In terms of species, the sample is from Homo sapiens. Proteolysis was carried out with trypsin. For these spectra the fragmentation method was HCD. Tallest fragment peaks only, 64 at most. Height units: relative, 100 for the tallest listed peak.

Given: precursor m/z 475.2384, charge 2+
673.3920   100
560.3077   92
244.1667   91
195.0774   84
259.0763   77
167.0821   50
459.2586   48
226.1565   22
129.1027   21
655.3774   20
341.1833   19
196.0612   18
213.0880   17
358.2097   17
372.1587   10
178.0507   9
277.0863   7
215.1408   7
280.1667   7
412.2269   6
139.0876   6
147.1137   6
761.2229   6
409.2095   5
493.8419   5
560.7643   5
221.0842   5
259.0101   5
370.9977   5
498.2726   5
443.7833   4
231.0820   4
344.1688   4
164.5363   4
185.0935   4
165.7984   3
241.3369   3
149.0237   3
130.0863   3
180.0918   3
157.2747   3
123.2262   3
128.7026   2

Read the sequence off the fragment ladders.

The precursor ion (m/z 475.2384, charge 2+) has a neutral mass of 948.462 Da.

y series, read from the C-terminus, beginning at water plus a proton (19.018):
y1 147.1137: +128.0959 = K
y2 244.1667: +97.0530 = P
y3 358.2097: +114.0430 = N
y4 459.2586: +101.0489 = T
y5 560.3077: +101.0491 = T
y6 673.3920: +113.0843 = L/I
The last y ion falls 276.08 short of MH+, which corresponds to a mass that would fit E + M(+15.99)

Combined: [276.08]LTTNPK. These steps give only the mass of each gap. L = Leu or Ile.

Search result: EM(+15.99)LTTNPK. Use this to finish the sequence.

Gap 276.08 -> EM(+15.99) (276.078)
Calculated mass 948.459 Da; observed 948.462 Da.

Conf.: secure, 99%
Annotation:
129.10: y1-H2O
130.09: y1-NH3
147.11: y1
213.09: b2-CH4SO
215.14: int LT
226.16: y2-H2O
244.17: y2
259.08: b2-H2O
277.09: b2
341.18: y3-NH3
358.21: y3
372.16: b3-H2O
459.26: y4
560.31: y5
655.38: y6-H2O
673.39: y6